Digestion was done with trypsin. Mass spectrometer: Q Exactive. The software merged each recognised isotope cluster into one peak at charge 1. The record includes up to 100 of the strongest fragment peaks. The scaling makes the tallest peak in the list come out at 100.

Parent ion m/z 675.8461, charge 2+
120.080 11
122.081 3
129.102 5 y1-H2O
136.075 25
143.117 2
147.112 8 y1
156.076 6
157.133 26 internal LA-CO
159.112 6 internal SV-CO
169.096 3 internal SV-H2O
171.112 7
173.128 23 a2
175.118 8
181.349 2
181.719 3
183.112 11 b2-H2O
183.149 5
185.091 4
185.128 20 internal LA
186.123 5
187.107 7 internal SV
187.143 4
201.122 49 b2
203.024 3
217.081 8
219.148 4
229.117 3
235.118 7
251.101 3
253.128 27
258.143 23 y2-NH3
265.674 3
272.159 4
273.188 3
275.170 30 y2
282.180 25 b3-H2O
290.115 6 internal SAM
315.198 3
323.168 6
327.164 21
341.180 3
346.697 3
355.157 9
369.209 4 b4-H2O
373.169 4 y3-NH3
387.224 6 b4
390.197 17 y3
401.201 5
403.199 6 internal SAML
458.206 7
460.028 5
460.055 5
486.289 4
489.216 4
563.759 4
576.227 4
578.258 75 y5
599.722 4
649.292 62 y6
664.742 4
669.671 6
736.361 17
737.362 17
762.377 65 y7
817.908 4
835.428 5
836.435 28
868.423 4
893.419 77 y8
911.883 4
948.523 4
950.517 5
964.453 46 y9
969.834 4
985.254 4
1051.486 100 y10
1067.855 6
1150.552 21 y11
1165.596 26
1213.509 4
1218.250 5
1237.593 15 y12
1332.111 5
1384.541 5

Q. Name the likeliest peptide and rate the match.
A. LSVSAMLAGMDQK (90%)

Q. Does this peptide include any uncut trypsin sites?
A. Missed cleavages: none.

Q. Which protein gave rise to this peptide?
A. ABC transporter F family member 4 (ABCF4, Q9M1H3), residues 31 to 43 (other genes whose proteins hold it: 1).

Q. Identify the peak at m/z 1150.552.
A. That peak, m/z 1150.552, is y11: the last 11 residues (VSAMLAGMDQK), charge 1+.